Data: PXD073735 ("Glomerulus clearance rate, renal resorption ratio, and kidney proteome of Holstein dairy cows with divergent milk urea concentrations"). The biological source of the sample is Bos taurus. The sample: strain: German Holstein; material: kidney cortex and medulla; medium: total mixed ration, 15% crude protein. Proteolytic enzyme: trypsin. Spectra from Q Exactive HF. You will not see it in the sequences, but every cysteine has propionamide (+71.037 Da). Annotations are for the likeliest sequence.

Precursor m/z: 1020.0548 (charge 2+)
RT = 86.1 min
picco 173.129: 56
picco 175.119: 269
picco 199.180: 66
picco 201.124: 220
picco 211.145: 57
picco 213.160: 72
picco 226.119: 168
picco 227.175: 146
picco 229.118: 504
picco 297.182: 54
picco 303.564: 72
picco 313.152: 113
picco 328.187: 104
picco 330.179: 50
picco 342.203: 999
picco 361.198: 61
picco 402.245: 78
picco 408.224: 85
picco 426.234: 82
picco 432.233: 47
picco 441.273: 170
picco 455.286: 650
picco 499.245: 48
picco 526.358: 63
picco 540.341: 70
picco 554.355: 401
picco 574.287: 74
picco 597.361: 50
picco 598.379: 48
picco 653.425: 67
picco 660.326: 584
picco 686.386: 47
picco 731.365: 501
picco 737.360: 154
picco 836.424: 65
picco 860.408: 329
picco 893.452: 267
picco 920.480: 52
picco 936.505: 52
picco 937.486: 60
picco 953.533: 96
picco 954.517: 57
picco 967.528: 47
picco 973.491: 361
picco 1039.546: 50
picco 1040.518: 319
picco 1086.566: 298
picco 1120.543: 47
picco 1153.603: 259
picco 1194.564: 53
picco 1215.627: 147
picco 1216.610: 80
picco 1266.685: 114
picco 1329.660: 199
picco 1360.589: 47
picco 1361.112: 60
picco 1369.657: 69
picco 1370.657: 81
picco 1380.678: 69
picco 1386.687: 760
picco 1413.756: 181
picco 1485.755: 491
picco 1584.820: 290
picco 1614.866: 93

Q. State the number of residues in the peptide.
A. A total of 18 residues.

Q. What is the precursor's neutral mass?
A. (m/z − 1.00728) × 2 = 2038.095 Da.

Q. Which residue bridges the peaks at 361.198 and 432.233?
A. Subtraction gives 71.035, which matches the residue mass of alanine (A) (71.037).

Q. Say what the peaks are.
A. y1 (175.119), y2 (361.198), y3 (432.233), y5 (660.326), y6 (731.365), y7 (860.408), y8 (973.491), y9 (1086.566), y10 (1215.627), y11 (1329.660), y12 (1386.687), y13 (1485.755), y14 (1584.820), b2 (229.118), b3 (342.203), b4 (455.286), b5 (554.355), b6 (653.425), b9 (953.533), y12-NH3 (1369.657), b9-NH3 (936.505), a2 (201.124), a5 (526.358), internal IL-CO (199.180), internal IV (213.160), internal IL (227.175), y12-NH3 isotope (1370.657)

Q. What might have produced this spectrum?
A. DILIVVGNEIIEAPMAWR (prob. 99%)